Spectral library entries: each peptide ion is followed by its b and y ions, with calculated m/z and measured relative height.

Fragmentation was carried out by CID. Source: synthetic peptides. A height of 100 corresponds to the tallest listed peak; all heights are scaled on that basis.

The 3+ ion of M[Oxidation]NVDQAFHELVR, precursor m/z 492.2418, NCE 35
[175.119,4.0] y1; [258.661,0.2] y4^2+; [262.086,27.5] b2; [274.187,4.2] y2; [361.154,36.3] b3; [387.271,11.9] y3;
[400.724,19.1] y6^2+; [476.181,10.9] b4; [516.314,25.1] y4; [544.727,3.1] b9^2+; [601.269,1.9] b10^2+; [604.240,2.0] b5;
[607.320,100.0] y10^2+; [650.803,0.4] b11^2+; [653.373,19.8] y5; [664.341,58.1] y11^2+; [675.277,4.7] b6; [800.441,8.9] y6;
[822.345,1.7] b7; [871.478,4.5] y7; [959.404,0.1] b8; [999.537,0.3] y8; [1088.447,0.1] b9; [1114.564,0.3] y9;
[1201.531,0.1] b10

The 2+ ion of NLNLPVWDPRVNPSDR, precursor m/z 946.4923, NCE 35
[290.146,3.2] y2; [342.177,24.3] b3; [377.178,2.1] y3; [455.261,64.3] b4; [470.752,100.0] y8^2+; [474.231,19.6] y4;
[528.265,5.8] y9^2+; [552.314,4.2] b5; [588.274,13.4] y5; [603.325,14.8] b10^2+; [621.305,7.4] y10^2+; [651.382,67.4] b6;
[652.859,40.5] b11^2+; [687.342,33.7] y6; [719.365,25.6] y12^2+; [758.407,16.0] b13^2+; [775.907,17.0] y13^2+; [837.462,29.4] b7;
[843.443,12.7] y7; [859.436,15.4] b15^2+; [889.471,33.9] y15^2+; [940.496,6.9] y8; [952.489,25.5] b8; [1049.542,5.2] b9;
[1055.523,8.5] y9; [1205.643,26.4] b10; [1241.602,8.1] y10; [1304.711,9.5] b11; [1340.671,4.8] y11; [1418.754,12.4] b12;
[1437.723,5.1] y12; [1515.807,3.4] b13; [1550.807,2.4] y13; [1602.839,2.0] b14; [1664.850,0.9] y14; [1717.866,68.5] b15

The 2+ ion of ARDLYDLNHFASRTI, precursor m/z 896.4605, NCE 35
[343.172,7.7] b3; [389.251,0.9] y3; [416.227,0.5] y7^2+; [424.219,0.8] b7^2+; [456.257,2.7] b4; [473.249,0.9] y8^2+;
[476.283,0.6] y4; [481.241,1.0] b8^2+; [529.791,1.2] y9^2+; [547.320,5.1] y5; [619.320,9.4] b5; [623.304,4.4] b10^2+;
[658.823,5.0] b11^2+; [694.388,11.0] y6; [702.339,0.9] b12^2+; [725.378,3.8] y12^2+; [734.347,97.7] b6; [780.389,15.6] b13^2+;
[830.913,31.3] b14^2+; [831.447,23.9] y7; [860.942,4.4] y14^2+; [945.490,9.8] y8; [961.474,5.7] b8; [1058.574,100.0] y9;
[1098.533,5.0] b9; [1173.601,8.4] y10; [1245.601,3.1] b10; [1316.638,2.7] b11; [1336.664,0.9] y11; [1449.749,9.2] y12;
[1564.775,6.4] y13